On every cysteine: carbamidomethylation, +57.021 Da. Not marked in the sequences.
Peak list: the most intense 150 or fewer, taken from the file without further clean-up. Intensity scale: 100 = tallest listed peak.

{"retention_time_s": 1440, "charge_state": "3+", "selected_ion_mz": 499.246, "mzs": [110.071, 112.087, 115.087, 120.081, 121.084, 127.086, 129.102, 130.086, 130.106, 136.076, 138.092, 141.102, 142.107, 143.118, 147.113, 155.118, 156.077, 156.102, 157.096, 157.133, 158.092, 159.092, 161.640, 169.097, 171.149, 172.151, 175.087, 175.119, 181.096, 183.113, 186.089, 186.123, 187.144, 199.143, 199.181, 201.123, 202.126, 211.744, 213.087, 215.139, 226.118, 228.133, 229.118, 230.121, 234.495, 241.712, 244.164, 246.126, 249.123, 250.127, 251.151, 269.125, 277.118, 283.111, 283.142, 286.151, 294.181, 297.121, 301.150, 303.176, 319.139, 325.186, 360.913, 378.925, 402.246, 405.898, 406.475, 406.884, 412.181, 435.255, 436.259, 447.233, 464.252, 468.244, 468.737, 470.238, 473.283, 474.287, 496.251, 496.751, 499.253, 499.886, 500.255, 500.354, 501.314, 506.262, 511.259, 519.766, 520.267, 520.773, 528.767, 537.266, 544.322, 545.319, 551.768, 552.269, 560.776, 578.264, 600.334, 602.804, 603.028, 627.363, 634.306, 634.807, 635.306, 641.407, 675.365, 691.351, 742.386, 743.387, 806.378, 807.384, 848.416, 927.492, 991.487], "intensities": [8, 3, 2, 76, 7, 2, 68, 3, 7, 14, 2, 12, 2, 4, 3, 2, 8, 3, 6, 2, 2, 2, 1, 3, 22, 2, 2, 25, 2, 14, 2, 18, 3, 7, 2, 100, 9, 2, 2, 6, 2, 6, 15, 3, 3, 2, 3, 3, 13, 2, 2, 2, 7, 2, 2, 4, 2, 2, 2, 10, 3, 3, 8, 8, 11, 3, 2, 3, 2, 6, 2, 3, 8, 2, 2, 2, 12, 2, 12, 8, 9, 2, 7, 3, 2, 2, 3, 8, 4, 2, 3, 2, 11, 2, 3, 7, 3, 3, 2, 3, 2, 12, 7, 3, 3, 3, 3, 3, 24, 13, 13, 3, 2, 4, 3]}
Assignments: y1 +R (175.119); y2 +Q (303.176); y3 +V (402.246); y4 +A (473.283); y5 +A (544.322); y6 +M[+15.9949] (691.351); y7 +D (806.378); y9 +GK (991.487); y9 2+ (496.251); y10 2+ +E (560.776); y11 2+ +F (634.306); b2 +DL (229.118); y1-NH3 (158.092); y2-NH3 (286.151); y7-CH4SO (742.386); y9-CH4SO (927.492); y9-CH4SO 2+ (464.252); y10-H2O 2+ (551.768); y10-NH3 2+ (552.269); a2 (201.123); internal GK (186.123); internal VQ (228.133); internal FE-CO (249.123); internal FE (277.118); internal GKD (301.150); imm. R-NH3 (112.087); imm. F (120.081); imm. F isotope (121.084); a2 isotope (202.126); b2 isotope (230.121); internal FE-CO isotope (250.127); y4 isotope (474.287); y9 2+ isotope (496.751); y11 2+ isotope (634.807); y11 2+ 2nd isotope (635.306); y7-CH4SO isotope (743.387); y7 isotope (807.384)
Putative peptide: DLFEGKDM[+15.9949]AAVQR
Confidence: almost certain, 99%
Lower-ranked matches: none
Mods: oxidation on M8
Formula: C63H102N18O22S
Monoisotopic mass: 1494.7137 Da
Explained intensity: 55%
Backbone bonds with an ion: 10 of 12
Neutral mass: 1494.716 Da

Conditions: Sample from Homo sapiens. Conditions of this sample: material: lung tissue; clinical group: lung squamous cell carcinoma tumor; method: label-free LC-MS/MS, Q Exactive, basic reversed-phase fractionation; fraction: bRPLC fraction 09. Fragmented using HCD.